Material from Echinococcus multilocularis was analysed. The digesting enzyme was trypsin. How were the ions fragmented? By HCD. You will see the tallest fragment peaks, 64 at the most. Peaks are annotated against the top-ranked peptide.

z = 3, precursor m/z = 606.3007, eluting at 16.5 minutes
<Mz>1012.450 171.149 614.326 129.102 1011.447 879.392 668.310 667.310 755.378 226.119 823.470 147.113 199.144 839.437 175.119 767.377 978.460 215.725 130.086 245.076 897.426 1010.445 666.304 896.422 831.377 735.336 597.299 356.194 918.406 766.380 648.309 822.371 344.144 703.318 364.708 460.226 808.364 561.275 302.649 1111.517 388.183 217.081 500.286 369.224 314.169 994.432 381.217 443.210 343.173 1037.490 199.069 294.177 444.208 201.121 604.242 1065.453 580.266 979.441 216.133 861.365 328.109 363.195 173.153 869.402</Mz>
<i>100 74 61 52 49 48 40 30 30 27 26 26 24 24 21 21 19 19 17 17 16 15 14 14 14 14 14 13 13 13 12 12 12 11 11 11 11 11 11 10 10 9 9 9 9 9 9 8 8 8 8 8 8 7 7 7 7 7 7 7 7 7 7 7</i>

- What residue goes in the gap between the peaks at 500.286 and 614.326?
  The residue matching the gap of 114.040 is asparagine (N), residue mass 114.043.

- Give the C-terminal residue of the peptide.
  R (arginine).

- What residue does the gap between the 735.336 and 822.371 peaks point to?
  Observed 87.035, residue mass 87.032, matched to serine (S).

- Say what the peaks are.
  y1: 175.119
b6(2+): 356.194
y4: 460.226
b4: 500.286
y5: 561.275
b5-NH3: 597.299
b5: 614.326
y6: 648.309
y7: 735.336
y8: 822.371
b7: 839.437
y9: 879.392
y10: 978.460

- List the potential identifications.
  TRLENPQVGSSSTGNNR
Match probability: 0.99

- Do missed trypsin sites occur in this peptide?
  1, on the C-terminal side of R2.